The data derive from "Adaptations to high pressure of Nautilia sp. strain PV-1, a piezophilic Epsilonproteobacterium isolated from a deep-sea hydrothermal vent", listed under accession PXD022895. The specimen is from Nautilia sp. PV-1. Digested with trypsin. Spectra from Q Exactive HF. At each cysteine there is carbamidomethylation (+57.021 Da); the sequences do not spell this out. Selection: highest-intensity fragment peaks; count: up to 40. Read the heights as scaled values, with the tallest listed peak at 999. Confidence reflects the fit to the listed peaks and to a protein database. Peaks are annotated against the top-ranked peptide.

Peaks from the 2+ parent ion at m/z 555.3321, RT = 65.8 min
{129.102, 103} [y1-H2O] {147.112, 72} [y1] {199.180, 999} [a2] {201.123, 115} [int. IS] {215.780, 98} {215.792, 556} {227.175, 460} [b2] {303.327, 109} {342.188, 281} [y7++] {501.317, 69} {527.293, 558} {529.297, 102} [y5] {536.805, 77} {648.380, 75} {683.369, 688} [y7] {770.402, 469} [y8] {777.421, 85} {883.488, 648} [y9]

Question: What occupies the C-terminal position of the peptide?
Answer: Residue: lysine (K).

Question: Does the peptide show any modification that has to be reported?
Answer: None to report.

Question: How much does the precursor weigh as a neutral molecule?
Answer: M = (m/z − 1.00728) × 2 = 1108.650 Da.

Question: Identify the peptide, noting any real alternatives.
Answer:
#1 IIISPGPSTPK (prob. 99%)

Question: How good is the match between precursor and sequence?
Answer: Calc. m/z 555.3319, error +0.4 ppm.